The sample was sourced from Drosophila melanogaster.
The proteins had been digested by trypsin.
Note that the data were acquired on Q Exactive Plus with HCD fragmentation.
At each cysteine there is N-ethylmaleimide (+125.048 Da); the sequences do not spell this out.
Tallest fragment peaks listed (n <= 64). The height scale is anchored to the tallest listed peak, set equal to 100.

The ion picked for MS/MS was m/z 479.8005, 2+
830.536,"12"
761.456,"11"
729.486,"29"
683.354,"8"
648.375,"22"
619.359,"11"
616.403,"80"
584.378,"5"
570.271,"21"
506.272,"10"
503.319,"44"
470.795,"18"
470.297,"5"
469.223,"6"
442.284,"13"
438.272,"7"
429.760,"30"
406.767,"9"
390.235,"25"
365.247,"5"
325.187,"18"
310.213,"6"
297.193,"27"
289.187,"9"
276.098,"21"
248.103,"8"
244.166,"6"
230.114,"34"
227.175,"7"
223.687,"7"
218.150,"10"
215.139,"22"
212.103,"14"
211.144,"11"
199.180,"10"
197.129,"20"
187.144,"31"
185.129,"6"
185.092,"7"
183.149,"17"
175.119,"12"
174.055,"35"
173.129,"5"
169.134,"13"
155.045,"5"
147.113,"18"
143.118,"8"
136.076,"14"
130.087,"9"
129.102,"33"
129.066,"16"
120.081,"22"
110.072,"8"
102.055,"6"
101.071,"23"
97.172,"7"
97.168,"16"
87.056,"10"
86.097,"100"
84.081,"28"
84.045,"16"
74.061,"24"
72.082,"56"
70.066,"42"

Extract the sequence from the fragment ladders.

For the precursor at m/z 479.8005 in charge state 2+, the neutral mass is 957.586 Da.

Stepping through the y ions from the C-terminus, beginning from water plus a proton (19.018):
y1 147.113: +128.095 = K
y2 218.150: +71.037 = A
y3 289.187: +71.037 = A
y4 390.235: +101.048 = T
y5 503.319: +113.084 = L/I
y6 616.403: +113.084 = L/I
y7 729.486: +113.083 = L/I
y8 830.536: +101.050 = T
The gap from the last y ion to the whole peptide (MH+) is 128.06, which corresponds to a gap consistent with Q, or A + G

Stepping through the b ions from the N-terminus, beginning from a proton (1.007):
b 129.066: +128.059 = a gap consistent with Q, or A + G
b 230.114: +101.048 = T

What the steps support is [gap 128.059]TLLLTAAK; they leave the rest open. Read L as L or I.

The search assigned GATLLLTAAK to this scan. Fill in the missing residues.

128.059: GA, 128.059 by calculation
Its calculated mass is 957.586 Da, and the precursor gives 957.586.

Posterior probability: 99%
Peaks accounted for: imm T at 74.061; imm K-NH3 at 84.081; imm L/I at 86.097; a2 at 101.071; b2 at 129.066; y1-H2O at 129.102; y1-NH3 at 130.087; y1 at 147.113; internal TL-CO at 187.144; internal TL-H2O at 197.129; internal LL-CO at 199.180; b3-H2O at 212.103; internal TL at 215.139; y2 at 218.150; internal LL at 227.175; b3 at 230.114; y3 at 289.187; b4-H2O at 325.187; y7²⁺ at 365.247; y4 at 390.235; y8-H2O²⁺ at 406.767; b5-H2O at 438.272; y9-H2O²⁺ at 442.284; p-H2O²⁺ at 470.795; y5 at 503.319; y6 at 616.403; y7 at 729.486; y8 at 830.536